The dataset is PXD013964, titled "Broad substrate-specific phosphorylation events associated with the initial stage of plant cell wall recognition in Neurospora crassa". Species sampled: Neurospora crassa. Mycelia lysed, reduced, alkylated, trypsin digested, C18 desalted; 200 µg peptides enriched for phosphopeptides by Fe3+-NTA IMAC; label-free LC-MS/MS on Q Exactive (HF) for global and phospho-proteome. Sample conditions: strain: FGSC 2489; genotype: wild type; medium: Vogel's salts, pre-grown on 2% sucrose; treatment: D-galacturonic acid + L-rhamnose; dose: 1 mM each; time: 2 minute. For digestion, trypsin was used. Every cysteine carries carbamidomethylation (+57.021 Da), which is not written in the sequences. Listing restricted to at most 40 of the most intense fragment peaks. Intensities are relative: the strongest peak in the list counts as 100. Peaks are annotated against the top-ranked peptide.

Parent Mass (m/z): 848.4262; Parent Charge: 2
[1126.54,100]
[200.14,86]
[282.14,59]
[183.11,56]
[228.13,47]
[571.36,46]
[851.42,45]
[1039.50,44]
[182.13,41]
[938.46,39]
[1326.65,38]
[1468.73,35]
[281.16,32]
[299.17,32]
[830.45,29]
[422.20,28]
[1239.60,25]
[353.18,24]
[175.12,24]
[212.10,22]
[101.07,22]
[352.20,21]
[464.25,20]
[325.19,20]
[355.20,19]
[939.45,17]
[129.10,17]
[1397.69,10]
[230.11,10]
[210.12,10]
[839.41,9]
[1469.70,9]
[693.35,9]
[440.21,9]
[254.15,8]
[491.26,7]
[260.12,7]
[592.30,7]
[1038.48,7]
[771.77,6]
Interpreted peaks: y1 at 175.12 | y4 at 491.26 | y5 at 592.30 | y6 at 693.35 | y8 at 851.42 | y9 at 938.46 | y10 at 1039.50 | y11 at 1126.54 | y13 at 1326.65 | y14 at 1397.69 | y15 at 1468.73 | b2 at 228.13 | b3 at 299.17 | b2-18 at 210.12 | b3-18 at 281.16 | b3-17 at 282.14 | b4-18 at 352.20 | b4-17 at 353.18 | b5-17 at 440.21 | a1 at 101.07 | a2 at 200.14 | prec-18^2 at 839.41 | internal-AAS-18 at 212.10 | internal-AAS at 230.11 | internal-GTT at 260.12
Candidate: QVAASLSTSGTTTTTNR, almost certain
Modifications: none
Monoisotopic mass: 1694.8435 Da
Backbone bonds with an ion: 11 of 16
Taxon: Neurospora crassa
Residues whose order the peaks leave open: Q1-V2, S5-L6, G10-T11, T14-N16